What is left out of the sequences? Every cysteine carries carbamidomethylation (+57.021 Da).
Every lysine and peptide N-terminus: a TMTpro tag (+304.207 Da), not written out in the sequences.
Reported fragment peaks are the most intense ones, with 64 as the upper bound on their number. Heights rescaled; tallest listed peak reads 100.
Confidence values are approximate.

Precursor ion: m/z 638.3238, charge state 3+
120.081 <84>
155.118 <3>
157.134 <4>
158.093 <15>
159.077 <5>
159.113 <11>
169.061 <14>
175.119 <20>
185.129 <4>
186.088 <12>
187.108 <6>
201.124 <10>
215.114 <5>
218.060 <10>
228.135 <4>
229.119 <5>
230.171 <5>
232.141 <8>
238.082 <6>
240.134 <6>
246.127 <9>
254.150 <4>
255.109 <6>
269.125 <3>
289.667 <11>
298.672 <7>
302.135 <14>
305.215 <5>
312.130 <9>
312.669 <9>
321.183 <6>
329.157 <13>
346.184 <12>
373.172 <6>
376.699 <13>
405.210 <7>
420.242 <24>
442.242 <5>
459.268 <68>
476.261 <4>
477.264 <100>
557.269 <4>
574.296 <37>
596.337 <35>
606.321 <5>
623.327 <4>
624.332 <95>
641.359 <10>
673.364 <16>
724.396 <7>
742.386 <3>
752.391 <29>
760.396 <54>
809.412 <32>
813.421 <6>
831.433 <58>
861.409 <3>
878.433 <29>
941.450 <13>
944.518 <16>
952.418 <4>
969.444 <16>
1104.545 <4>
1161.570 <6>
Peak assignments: [(120.081, "imm(F)"), (157.134, "internal LA-CO"), (158.093, "y1-NH3"), (159.077, "internal AS"), (159.113, "internal SV-CO"), (175.119, "y1"), (185.129, "internal LA"), (186.088, "internal QG"), (187.108, "internal SV"), (201.124, "internal DL-CO"), (215.114, "y2-NH3"), (218.060, "internal GC"), (228.135, "internal LN"), (229.119, "internal DL"), (232.141, "y2"), (302.135, "internal SVD"), (305.215, "whole tag"), (329.157, "y3-NH3"), (346.184, "y3"), (373.172, "internal ASVD"), (420.242, "b1"), (442.242, "y4-NH3"), (459.268, "y4"), (477.264, "b2"), (557.269, "y5-NH3"), (574.296, "y5"), (596.337, "a3"), (606.321, "b3-H2O"), (624.332, "b3"), (673.364, "y6"), (724.396, "a4"), (742.386, "y7-H2O"), (752.391, "b4"), (760.396, "y7"), (809.412, "b5"), (813.421, "y8-H2O"), (831.433, "y8"), (941.450, "a6"), (944.518, "y9"), (952.418, "b6-NH3"), (969.444, "b6"), (1104.545, "y10"), (1161.570, "y11")]
Potential peptides:
#1 DGFQGCLASVDLNGR | confident
Chemical formula: C74[13C]7H130N22[15N]2O27S
Calculated mass: 1911.9434 Da
Error: +3.2 ppm
Share of listed intensity explained: 84%
Cleavages seen: 14 of 14
Measured neutral mass: 1911.950 Da

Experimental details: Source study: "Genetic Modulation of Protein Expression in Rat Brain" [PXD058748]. The sample was prepared from Rattus norvegicus. Recorded for this sample: material: whole brain. The enzyme used for digestion was trypsin. How were the spectra acquired? On Orbitrap Fusion, using HCD.